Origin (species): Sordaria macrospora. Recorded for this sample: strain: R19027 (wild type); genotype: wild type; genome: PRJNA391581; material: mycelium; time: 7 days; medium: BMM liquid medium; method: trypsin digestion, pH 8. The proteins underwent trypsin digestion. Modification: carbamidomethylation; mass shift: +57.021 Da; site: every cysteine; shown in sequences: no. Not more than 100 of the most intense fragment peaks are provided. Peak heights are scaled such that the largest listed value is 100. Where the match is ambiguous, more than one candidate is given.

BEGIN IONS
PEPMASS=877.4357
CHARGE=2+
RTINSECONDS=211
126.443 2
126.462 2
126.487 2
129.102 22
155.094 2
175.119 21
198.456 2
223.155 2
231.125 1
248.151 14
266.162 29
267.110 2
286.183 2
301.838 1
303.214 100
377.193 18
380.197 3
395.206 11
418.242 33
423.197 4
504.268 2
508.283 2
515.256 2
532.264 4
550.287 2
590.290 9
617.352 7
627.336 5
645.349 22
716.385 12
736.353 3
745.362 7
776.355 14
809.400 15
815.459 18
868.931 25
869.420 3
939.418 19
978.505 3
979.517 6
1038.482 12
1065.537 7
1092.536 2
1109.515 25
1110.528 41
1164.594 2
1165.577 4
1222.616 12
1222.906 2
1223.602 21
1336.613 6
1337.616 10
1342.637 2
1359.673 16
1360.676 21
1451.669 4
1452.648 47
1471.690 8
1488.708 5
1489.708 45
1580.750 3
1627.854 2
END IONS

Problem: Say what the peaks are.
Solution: [(303.214, "y2+"), (418.242, "y3+"), (266.162, "b2+"), (868.931, "parent-NH3++"), (1109.515, "y10+"), (645.349, "b5+"), (175.119, "y1+"), (1360.676, "y12+ isotope"), (939.418, "y8+"), (815.459, "b7+"), (377.193, "b3-H2O+"), (1359.673, "y12+"), (776.355, "y7+"), (248.151, "b2-H2O+"), (1222.616, "y11+"), (716.385, "b6+"), (1038.482, "y9+"), (395.206, "b3+"), (590.290, "y5+"), (1471.690, "y13-NH3+"), (617.352, "a5+"), (1336.613, "b12+"), (627.336, "b5-H2O+"), (1488.708, "y13+"), (1451.669, "b13+"), (532.264, "b4+"), (380.197, "int(EHI)"), (978.505, "b8+"), (736.353, "y13-NH3++"), (1164.594, "b10+"), (504.268, "a4+"), (1342.637, "y12-NH3+"), (515.256, "y4-H2O+"), (267.110, "int(EH)")]

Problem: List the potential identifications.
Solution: HKEHIAVYGEGN[Deamidated]DKR (firm, 98%)

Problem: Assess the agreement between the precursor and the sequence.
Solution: The deviation from the calculated m/z of 877.4344 is +1.4 ppm.

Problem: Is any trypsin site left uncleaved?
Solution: Missed after K2 and K14; count 2.